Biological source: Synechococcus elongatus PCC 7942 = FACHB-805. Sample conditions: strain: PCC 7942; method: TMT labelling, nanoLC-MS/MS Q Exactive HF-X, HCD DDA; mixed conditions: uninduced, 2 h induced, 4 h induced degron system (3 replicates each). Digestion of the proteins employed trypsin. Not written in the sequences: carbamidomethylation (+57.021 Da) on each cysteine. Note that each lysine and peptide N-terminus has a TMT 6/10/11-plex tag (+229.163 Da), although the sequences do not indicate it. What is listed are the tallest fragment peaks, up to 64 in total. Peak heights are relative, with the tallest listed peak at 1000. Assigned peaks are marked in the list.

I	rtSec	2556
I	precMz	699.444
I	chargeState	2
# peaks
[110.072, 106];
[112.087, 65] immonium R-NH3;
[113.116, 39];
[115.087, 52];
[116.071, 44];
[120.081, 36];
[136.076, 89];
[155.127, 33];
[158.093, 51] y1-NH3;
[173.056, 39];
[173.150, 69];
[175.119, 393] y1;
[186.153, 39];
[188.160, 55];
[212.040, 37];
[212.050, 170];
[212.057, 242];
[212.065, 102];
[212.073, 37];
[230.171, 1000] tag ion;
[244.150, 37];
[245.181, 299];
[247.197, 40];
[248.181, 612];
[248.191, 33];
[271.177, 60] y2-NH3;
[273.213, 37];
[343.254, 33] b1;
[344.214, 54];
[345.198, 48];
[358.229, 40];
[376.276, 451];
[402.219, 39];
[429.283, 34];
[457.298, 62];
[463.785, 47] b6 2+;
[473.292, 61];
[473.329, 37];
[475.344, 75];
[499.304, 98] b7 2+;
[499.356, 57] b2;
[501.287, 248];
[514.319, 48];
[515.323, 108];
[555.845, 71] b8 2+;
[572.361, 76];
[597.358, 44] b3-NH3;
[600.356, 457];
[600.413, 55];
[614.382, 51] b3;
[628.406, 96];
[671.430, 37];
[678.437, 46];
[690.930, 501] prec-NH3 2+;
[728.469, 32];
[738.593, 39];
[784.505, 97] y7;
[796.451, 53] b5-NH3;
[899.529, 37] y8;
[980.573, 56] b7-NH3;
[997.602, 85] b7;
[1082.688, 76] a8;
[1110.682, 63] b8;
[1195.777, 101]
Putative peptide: LRDQAIAIIR 0.99
PTMs: only the fixed ones
Formula: C59[13C]4H113N18[15N]O16
Explained intensity: 40%
Backbone bonds with an ion: 7 of 9
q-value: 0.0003
Protein: Carbamoyl phosphate synthase large chain (carB, Q31QC6)
Position in protein: 265-274
Taxon: Synechococcus elongatus
Precursor neutral mass: 1396.873 Da